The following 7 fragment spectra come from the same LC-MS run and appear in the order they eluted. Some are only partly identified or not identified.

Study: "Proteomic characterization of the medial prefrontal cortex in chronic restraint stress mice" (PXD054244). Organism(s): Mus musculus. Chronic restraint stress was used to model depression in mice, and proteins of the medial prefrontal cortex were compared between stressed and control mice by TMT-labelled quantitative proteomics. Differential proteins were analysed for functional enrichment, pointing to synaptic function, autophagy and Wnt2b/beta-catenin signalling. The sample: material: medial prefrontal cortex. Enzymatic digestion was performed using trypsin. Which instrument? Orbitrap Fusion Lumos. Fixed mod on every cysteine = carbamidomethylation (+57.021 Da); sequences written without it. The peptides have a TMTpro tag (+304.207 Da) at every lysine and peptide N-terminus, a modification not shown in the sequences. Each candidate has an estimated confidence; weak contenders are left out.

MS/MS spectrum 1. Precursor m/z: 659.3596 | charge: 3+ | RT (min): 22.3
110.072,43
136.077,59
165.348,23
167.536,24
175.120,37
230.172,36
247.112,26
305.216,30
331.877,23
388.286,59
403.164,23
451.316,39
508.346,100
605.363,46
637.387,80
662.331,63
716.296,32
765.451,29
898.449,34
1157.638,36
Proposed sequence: unassigned

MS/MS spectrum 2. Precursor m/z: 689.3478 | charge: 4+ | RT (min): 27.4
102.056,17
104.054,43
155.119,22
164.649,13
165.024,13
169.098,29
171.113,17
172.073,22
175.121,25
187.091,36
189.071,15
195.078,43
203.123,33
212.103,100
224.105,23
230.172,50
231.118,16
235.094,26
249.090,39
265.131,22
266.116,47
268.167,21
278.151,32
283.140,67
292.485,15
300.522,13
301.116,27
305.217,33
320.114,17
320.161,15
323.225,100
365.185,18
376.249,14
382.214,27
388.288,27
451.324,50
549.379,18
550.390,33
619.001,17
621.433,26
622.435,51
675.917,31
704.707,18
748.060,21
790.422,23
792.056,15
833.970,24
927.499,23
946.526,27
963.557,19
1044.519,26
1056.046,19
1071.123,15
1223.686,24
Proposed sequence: none found

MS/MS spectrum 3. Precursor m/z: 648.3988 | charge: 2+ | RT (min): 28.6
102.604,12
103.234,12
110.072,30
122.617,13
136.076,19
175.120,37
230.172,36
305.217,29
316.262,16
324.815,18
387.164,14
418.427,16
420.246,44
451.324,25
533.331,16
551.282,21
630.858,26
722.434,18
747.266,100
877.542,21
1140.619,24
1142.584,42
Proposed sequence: no reliable match

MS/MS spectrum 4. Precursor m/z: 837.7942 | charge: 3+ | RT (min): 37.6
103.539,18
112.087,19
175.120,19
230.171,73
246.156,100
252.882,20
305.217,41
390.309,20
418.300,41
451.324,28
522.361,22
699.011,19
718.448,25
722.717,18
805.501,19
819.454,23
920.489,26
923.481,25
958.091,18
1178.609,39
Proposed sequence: unassigned

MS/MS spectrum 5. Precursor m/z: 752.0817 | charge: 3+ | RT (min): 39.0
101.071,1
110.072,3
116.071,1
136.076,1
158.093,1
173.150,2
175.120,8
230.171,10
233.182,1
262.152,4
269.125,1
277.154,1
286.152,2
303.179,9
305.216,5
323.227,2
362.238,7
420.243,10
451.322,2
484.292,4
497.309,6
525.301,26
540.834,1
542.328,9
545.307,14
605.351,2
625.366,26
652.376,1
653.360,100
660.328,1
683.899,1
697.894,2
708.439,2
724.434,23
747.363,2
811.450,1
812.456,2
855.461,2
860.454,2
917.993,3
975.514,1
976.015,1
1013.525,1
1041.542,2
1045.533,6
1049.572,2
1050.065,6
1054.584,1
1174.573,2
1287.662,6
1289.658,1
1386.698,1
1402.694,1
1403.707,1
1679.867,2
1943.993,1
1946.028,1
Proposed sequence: none found

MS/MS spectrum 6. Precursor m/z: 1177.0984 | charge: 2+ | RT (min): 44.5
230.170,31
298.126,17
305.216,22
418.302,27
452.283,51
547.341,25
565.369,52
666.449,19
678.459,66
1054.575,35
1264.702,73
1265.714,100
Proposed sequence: FLSQCCSNELGSTNK
Posterior probability: 0.60
Fragment matches: whole tag at 305.216; b1 at 452.283; b2 at 565.369

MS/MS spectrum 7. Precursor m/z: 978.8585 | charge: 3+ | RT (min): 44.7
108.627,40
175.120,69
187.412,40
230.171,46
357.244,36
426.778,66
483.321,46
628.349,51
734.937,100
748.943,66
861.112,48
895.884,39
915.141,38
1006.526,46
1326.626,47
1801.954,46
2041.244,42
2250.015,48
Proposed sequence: unknown